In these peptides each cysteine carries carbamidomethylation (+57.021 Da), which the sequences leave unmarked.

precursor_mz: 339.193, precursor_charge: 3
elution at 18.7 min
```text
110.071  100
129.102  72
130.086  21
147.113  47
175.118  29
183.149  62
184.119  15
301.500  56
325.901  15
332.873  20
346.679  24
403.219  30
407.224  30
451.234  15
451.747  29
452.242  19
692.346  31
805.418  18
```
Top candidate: LPIGHHVDK
Match probability: 99%
Modified residues: none | Chemical formula: C46H74N14O12 | Intensity explained: 75% | Observed mass: 1014.557 Da | Order not fixed by the main ion series: G4-D8
Assigned peaks:
110.071  Imm-H
129.102  y1-H2O+
130.086  y1-NH3+
147.113  y1+
183.149  a2+
301.500  y8+++
346.679  y6++
403.219  y7++
451.747  y8++
692.346  y6+

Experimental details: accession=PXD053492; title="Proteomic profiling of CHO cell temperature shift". The sample under study is from Cricetulus griseus. Sample conditions: strain: CHO-K1 (monoclonal antibody producing); material: cells; medium: SFM-II; treatment: temperature shift to 31 °C. enzyme=trypsin. Setup: Orbitrap Eclipse, HCD.